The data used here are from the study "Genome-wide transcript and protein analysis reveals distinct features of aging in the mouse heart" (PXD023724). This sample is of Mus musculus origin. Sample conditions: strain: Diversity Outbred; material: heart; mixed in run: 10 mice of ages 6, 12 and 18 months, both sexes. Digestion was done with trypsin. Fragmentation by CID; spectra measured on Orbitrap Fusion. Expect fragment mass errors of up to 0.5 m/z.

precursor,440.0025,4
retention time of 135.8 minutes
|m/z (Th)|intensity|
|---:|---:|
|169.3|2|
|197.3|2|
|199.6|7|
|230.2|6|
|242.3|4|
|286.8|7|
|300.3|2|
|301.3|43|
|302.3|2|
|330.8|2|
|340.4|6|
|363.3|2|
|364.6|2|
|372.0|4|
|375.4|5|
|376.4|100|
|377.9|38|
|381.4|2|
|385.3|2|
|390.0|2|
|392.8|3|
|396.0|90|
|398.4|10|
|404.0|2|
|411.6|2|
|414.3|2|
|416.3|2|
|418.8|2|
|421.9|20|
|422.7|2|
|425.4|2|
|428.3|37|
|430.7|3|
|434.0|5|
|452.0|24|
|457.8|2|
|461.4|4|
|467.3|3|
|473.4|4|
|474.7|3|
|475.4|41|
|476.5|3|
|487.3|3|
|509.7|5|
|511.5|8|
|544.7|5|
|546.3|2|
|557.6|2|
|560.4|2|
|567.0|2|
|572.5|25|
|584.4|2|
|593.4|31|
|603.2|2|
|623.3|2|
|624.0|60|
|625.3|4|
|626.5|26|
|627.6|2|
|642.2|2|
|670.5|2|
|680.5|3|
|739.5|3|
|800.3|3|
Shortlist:
  (tmt)-APLDIPVPDPVK(tmt) plus a calcium ion in place of two protons (+37.947 Da), site not determined	probable, 90%
Neutral mass: 1755.981 Da
What each peak is:
mz,ion
376.4,y1
624.0,y9^2
301.3,b1
475.4,y2
593.4,b9^2
626.5,b4
572.5,y3
398.4,b2
511.5,b3
286.8,y3^2
461.4,y6^2
476.5,y2+i
680.5,y10^2
363.3,y4^2
627.6,b4+i